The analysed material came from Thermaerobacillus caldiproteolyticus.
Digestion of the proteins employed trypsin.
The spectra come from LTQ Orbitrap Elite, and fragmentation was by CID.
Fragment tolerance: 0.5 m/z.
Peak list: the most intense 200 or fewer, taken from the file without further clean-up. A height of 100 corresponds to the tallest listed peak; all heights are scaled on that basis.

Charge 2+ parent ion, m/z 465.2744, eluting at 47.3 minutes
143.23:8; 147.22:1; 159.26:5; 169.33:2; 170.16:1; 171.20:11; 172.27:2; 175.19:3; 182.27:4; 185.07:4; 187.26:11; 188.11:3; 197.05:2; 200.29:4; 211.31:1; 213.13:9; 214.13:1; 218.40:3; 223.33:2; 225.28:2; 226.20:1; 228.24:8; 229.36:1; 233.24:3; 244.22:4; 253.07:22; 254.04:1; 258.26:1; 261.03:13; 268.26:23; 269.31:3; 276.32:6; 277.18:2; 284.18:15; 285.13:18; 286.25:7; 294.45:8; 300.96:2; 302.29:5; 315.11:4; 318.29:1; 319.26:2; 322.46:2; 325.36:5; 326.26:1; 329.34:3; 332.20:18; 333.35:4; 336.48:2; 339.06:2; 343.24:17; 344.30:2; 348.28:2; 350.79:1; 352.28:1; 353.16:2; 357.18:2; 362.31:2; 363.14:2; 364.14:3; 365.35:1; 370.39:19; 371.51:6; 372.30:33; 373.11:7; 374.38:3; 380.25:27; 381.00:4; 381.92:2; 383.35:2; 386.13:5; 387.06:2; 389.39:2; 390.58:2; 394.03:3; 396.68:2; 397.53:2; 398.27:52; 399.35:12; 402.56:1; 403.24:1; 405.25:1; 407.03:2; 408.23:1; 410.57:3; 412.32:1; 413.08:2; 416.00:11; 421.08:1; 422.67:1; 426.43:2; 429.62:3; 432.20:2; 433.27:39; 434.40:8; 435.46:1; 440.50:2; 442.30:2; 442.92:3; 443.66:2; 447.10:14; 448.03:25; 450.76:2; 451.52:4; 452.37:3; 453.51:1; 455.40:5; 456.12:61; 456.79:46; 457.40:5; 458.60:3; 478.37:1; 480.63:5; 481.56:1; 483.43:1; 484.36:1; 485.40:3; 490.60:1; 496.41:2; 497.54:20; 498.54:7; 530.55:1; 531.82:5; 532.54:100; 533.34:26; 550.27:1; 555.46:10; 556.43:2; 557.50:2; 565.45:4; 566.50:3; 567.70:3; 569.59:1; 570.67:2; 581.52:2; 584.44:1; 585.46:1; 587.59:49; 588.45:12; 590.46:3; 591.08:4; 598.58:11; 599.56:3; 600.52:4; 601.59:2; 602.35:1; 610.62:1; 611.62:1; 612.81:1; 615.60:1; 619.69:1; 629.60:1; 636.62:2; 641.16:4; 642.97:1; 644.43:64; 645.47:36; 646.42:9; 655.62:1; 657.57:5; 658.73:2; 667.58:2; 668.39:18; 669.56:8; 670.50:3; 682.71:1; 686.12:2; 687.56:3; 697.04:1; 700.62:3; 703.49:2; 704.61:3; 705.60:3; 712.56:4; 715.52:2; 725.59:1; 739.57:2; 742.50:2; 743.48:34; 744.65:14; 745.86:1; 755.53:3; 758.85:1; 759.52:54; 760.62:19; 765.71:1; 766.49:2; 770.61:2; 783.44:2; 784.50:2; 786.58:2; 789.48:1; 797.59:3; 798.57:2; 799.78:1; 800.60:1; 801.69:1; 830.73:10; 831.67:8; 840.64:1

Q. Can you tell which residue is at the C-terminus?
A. Residue: lysine (K).

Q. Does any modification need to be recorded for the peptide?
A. Modifications to report: none.

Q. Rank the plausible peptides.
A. GINIVTNAK, 0.98

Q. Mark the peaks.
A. y(5) at 532.54, precursor-18^2 at 456.12, y(7) at 759.52, b(4) at 398.27, y(4) at 433.27, y(6) at 645.47, b(4)-18 or y(7)^2 at 380.25, b(3)-17 at 268.26, y(7)+i at 760.62, y(3) at 332.20, b(3) at 285.13, b(4)+i at 399.35, b(2) at 171.20, y(6)+i at 646.42, y(4)+i at 434.40, a(2) at 143.23, b(8)-17 at 766.49, y(7)-17 at 742.50, b(8) at 783.44

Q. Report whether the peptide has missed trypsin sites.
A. It has none.

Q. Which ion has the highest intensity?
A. At m/z 532.54: y(5), corresponding to the last 5 residues (VTNAK), charge 1+.